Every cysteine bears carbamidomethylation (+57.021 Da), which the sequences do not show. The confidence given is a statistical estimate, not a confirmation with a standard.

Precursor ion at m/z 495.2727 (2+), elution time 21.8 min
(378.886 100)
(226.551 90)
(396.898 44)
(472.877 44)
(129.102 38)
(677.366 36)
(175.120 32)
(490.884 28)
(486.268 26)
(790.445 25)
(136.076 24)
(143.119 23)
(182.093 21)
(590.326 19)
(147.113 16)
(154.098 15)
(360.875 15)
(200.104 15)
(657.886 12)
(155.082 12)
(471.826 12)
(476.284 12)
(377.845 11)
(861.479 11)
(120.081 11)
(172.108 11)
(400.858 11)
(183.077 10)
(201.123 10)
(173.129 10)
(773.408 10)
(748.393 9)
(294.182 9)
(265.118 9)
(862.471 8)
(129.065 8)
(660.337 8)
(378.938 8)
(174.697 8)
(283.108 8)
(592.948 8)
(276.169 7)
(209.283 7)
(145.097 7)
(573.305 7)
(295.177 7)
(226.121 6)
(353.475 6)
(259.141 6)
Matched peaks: 175.120 y1 | 276.169 y2 | 476.284 y4 | 590.326 y5 | 677.366 y6 | 790.445 y7 | 861.479 y8 | 200.104 b2 | 259.141 y2-NH3 | 573.305 y5-NH3 | 660.337 y6-NH3 | 773.408 y7-NH3 | 182.093 b2-H2O | 183.077 b2-NH3 | 295.177 b3-H2O | 172.108 a2 | 486.268 prec-H2O^2+
Peptide candidates: {"QALSNSLTR": "99%"}
Chemical formula: C40H72N14O15; Calculated monoisotopic mass: 988.5302 Da; Precursor mass error: +0.7 ppm; Intensity explained: 29%; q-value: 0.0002; Precursor neutral mass: 988.531 Da

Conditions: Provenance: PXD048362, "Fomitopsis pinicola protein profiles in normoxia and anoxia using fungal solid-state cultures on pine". Material from Fomitopsis pinicola was analysed. The protease here was trypsin. Spectra were acquired on Orbitrap Exploris 480.